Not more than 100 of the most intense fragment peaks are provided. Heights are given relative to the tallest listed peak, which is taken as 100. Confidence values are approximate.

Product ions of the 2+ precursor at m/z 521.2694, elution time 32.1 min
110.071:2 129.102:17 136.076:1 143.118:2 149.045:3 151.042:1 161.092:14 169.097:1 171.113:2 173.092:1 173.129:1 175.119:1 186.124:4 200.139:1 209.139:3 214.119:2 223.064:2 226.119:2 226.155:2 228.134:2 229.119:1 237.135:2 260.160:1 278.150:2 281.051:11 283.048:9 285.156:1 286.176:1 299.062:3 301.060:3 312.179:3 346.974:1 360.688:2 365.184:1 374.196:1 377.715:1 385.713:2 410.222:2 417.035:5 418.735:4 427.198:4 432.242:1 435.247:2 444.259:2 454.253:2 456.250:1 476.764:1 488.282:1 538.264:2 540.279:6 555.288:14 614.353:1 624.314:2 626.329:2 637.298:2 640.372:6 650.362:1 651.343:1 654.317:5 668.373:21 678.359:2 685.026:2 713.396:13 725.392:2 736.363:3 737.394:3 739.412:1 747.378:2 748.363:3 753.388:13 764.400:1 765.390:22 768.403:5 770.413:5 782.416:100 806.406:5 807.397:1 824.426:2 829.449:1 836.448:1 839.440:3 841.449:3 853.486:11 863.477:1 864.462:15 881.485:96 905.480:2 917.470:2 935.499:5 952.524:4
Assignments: y1+ at 175.12; y4+ at 488.28; y6+ at 713.40; y7+ at 770.41; y7++ at 385.71; y8+ at 841.45; y7-NH3+ at 753.39; y8-NH3+ at 824.43; a2+ at 173.09
Candidate: EAAGPQEALR (confidence 0.75); alternatively another sequence or form (confidence 0.25)
Apparently also in the isolation window: HVAEQISKM [z=2] - b2+ at 237.14; y3+ at 365.18; b6+ at 678.36; b7+ at 765.39; y7+ at 806.41; y8+ at 905.48

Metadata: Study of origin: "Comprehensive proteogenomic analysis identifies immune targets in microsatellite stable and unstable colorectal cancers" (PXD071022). The biological material was derived from Homo sapiens. Recorded for this sample: material: primary tumor tissue (colon); clinical group: colorectal adenocarcinoma; extract: HLA class I peptides (W6/32 immunoprecipitation). Take into account that no protease digestion was applied to these peptides. The instrument used was Orbitrap Ascend.